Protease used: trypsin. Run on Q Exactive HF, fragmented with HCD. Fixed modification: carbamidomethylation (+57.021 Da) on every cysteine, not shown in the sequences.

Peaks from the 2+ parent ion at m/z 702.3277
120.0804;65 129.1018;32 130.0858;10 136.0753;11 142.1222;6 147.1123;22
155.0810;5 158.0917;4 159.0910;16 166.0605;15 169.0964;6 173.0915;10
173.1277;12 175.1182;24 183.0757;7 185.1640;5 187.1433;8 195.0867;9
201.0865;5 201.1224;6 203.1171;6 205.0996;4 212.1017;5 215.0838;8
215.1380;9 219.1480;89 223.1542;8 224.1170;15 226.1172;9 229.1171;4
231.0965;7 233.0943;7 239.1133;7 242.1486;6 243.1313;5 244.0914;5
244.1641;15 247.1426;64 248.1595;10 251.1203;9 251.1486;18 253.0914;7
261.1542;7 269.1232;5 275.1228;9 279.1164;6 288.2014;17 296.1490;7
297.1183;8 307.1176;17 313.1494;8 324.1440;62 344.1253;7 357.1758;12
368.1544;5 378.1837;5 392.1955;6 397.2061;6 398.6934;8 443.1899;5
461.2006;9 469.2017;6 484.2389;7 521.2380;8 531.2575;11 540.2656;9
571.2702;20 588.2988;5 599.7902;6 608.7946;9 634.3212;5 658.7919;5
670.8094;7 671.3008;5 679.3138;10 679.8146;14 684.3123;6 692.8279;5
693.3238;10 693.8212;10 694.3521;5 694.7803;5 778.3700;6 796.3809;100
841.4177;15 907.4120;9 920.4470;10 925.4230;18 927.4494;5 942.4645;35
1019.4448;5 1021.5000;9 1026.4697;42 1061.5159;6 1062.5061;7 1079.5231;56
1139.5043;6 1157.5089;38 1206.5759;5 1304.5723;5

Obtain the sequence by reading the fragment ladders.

The uncharged mass of the precursor at m/z 702.3277 (2+) is 1402.641 Da.

y series | from C-terminus | start H2O + H+ (19.018):
y1 147.1123: +128.0945 = K
y3 397.2061: +250.0938 = possibly S + Y
y4 484.2389: +87.0328 = S
y5 571.2702: +87.0313 = S
y7 796.3809: +225.1107 = possibly P + Q
y8 925.4230: +129.0421 = E
y9 1026.4697: +101.0467 = T
y10 1157.5089: +131.0392 = M
y11 1304.5723: +147.0634 = F
How far from the last y ion to MH+? 99.08 = V

b series, reading in from the N-terminus, initial value a proton (1.007):
b2 247.1426: +246.1353 = possibly F + V
b3 378.1837: +131.0411 = M

Combined: VFMTE<gap 225.1107>SS<gap 250.0938>K. These steps give only the mass of each gap.

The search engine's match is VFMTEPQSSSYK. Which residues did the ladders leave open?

225.1107 Da is PQ, whose residues add up to 225.111.
250.0938 Da is SY, whose residues add up to 250.095.
Calculated mass 1402.644 Da; observed 1402.641 Da.

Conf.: 0.99
Identified fragments:
| m/z | ion |
|---|---|
| 796.38 | y7 |
| 219.15 | a2 |
| 120.08 | imm. F |
| 247.14 | b2 |
| 1026.47 | y9 |
| 1157.51 | y10 |
| 129.10 | y1-H2O |
| 147.11 | y1 |
| 571.27 | y5 |
| 925.42 | y8 |
| 136.08 | imm. Y |
| 130.09 | y1-NH3 |
| 693.82 | precursor-H2O++ isotope |
| 693.32 | precursor-H2O++ |
| 226.12 | PQ internal |
| 907.41 | y8-H2O |
| 251.12 | FM-CO internal |
| 215.08 | MT-H2O internal |
| 398.69 | y7++ |
| 313.15 | PQS internal |
| 233.09 | MT internal |
| 231.10 | TE internal |
| 484.24 | y4 |
| 1139.50 | y10-H2O |
| 279.12 | FM internal |
| 778.37 | y7-H2O |
| 397.21 | y3 |
| 1304.57 | y11 |
| 378.18 | b3 |
| 205.10 | MT-CO internal |